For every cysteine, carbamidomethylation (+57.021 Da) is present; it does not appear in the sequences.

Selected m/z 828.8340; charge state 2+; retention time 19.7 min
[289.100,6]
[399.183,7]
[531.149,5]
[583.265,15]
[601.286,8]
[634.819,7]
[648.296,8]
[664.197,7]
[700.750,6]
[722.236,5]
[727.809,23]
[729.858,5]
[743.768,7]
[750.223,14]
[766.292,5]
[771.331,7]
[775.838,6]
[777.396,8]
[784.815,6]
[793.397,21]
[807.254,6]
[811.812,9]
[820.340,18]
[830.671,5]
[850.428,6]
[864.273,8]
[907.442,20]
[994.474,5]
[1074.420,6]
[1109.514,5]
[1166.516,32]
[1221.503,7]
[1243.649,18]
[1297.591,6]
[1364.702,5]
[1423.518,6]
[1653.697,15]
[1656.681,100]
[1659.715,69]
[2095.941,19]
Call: DSCQGDSGGPIFDSSK, probability 99%
Modified residues: only the fixed ones | Precursor mass error: -12.0 ppm | Backbone bonds with an ion: 11 of 15 | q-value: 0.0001 | From protein: Peptidase S1 domain-containing protein (PDIGIT_LOCUS14334, A0A9W4UUE5) | Location: 204-219 | Taxon: Periconia digitata | Precursor neutral mass: 1655.653 Da
Fragment annotation: 531.149: b5-NH3 | 583.265: y5 | 722.236: a7 | 727.809: y14 2+ | 750.223: b7 | 771.331: y15 2+ | 793.397: y7 | 807.254: b8 | 820.340: parent-NH3 2+ | 850.428: y8 | 864.273: b9 | 907.442: y9 | 994.474: y10 | 1074.420: b11 | 1109.514: y11 | 1166.516: y12 | 1221.503: b12 | 1423.518: b14

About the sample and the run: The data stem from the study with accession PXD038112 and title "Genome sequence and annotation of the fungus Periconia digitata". This one is from Periconia digitata. Recorded for this sample: strain: Y3 (CNCM I-4278); material: mycelium. Digestion protease: trypsin. Data acquired on timsTOF Pro.